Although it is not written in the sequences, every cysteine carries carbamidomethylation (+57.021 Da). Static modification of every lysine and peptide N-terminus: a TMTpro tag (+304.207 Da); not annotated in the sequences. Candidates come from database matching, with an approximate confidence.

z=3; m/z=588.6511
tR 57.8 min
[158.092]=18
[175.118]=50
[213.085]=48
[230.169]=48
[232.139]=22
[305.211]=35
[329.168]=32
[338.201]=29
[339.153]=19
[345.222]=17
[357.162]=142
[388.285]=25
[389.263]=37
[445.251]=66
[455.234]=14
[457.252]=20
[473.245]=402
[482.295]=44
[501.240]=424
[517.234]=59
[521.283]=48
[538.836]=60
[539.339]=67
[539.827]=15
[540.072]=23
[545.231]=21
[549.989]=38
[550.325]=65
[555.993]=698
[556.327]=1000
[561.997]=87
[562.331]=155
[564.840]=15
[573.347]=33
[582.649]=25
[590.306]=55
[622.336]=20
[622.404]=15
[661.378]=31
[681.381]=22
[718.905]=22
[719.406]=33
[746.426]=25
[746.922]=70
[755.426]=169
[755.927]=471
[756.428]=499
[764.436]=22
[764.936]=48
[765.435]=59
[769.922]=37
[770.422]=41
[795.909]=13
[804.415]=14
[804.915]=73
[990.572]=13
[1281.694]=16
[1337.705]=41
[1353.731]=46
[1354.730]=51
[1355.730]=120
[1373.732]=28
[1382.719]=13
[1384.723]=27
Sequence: TDS[+79.9663]IGEKLGR
Confidence in the match: almost certain, 99%
Modified residues: phosphorylation on S3
Monoisotopic mass: 1762.9476 Da
Intensity explained: 38%
Bonds covered: 7 of 9
Protein: Protein MON2 homolog (MON2, Q7Z3U7)
Organism: Homo sapiens
Neutral mass: 1762.931 Da
Order taken from the database: T1-D2, G5-E6
Fragment matches:
y1	175.118
y2	232.139
y3	345.222
y4^2	389.263
y6^2	482.295
y7^2	538.836
y8^2	622.336
b2	521.283
y1-NH3	158.092
y8-H3PO4^2	573.347
b3-H3PO4	590.306
b7-H3PO4^2	661.378
b9-H3PO4^2	746.426
prec-H3PO4^3	555.993
prec-H2O^3	582.649
tag ion	305.211
y7^2 iso1	539.339
prec-H3PO4^3 iso1	556.327

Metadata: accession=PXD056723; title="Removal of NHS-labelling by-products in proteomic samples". Species listed for the study: Homo sapiens and Bos taurus. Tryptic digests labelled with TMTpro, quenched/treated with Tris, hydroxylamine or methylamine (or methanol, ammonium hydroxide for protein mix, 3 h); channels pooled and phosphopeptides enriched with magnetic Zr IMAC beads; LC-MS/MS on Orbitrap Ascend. Experimental condition: strain: Expi293; material: cell line tryptic peptides; treatment: pooled quench conditions; extract: phosphopeptide enriched (Zr IMAC); pooled channels: Tris, hydroxylamine, methylamine quench. Proteolysis: trypsin. Note that the data were acquired on Orbitrap Ascend with HCD fragmentation.